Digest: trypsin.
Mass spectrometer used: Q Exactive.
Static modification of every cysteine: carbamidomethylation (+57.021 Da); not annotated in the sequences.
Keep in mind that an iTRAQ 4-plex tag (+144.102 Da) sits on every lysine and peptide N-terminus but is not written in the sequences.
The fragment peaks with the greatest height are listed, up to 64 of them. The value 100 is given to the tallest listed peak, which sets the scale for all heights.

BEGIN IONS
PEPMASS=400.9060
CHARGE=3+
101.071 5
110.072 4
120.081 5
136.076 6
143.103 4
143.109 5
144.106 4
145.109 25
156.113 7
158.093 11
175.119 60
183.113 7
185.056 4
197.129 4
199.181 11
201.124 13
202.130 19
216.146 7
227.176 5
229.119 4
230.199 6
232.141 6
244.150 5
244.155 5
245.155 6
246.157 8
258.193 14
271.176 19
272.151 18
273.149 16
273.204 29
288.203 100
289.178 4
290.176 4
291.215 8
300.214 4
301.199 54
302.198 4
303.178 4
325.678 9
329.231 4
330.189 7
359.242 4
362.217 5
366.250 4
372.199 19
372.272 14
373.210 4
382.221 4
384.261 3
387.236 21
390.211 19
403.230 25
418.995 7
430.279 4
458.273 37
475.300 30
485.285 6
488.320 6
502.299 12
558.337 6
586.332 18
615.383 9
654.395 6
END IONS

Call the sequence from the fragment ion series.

Precursor m/z 400.9060, charge 3+, neutral mass 1199.696 Da.

y series, reading in from the C-terminus, initial value water plus a proton (19.018):
y1 175.119: +156.101 = R
y2 288.203: +113.084 = L/I
y3 403.230: +115.027 = D
y4 502.299: +99.069 = V
y5 615.383: +113.084 = L/I
MH+ - last y ion: 585.32 = an unassigned stretch

b series, read from the N-terminus, beginning at a proton (1.007):
b1 258.193: +257.186 = L/I with the terminal +144.10
b2 387.236: +129.043 = E
b3 458.273: +71.037 = A
b4 586.332: +128.059 = Q

Result: LEAQLVDLR, 1199.700 Da (calculated). The mass differences alone cannot distinguish L from I.

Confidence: 99%
Annotation:
288.203: y2
175.119: y1
458.273: b3
403.230: y3
145.109: intact tag
387.236: b2
271.176: y2-NH3
586.332: b4
258.193: b1
201.124: DL-CO internal
502.299: y4
158.093: y1-NH3
615.383: y5
558.337: a4
230.199: a1
101.071: Imm-Q
430.279: a3
229.119: DL internal
359.242: a2